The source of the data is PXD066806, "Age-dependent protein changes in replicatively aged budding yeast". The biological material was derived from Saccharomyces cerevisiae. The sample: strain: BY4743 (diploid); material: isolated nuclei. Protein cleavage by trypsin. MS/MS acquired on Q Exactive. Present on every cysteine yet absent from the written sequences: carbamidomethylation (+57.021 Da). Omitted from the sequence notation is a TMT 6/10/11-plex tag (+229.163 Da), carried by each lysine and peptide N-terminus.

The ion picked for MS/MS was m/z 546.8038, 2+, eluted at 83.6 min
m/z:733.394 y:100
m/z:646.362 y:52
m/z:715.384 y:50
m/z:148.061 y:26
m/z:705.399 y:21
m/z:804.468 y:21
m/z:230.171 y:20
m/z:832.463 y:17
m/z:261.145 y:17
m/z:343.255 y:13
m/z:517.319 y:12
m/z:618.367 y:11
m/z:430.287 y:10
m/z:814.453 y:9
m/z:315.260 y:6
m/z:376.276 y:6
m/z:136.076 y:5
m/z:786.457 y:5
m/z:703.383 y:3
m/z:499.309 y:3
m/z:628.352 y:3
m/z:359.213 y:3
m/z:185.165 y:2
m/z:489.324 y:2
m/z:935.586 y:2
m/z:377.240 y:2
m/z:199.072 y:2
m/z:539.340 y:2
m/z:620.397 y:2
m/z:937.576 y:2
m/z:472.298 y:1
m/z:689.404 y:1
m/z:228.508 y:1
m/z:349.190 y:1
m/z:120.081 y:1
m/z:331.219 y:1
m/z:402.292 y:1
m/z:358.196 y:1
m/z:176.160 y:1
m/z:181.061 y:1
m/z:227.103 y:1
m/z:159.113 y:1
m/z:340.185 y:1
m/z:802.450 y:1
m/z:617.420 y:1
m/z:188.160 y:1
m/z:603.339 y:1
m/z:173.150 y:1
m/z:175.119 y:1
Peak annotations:
y1 148.061
y2 261.145
b1 343.255
b2 430.287
b3 517.319
b4 646.362
b5 733.394
b6 832.463
b3-H2O 499.309
b4-H2O 628.352
b5-H2O 715.384
b6-H2O 814.453
a1 315.260
a2 402.292
a3 489.324
a4 618.367
a5 705.399
a6 804.468
whole tag 230.171
Ranking: {"LSSESVIE": 0.99}
Modified residues: only the fixed ones
Formula: C44[13C]4H82N9[15N]O18
Mass error: +1.6 ppm
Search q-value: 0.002
Source protein: Small ribosomal subunit protein uS15 (RPS13, P05756)
Species: Saccharomyces cerevisiae
Neutral mass: 1091.593 Da
Peptide ends: one end was not made by the enzyme
Residues the ladder does not order: none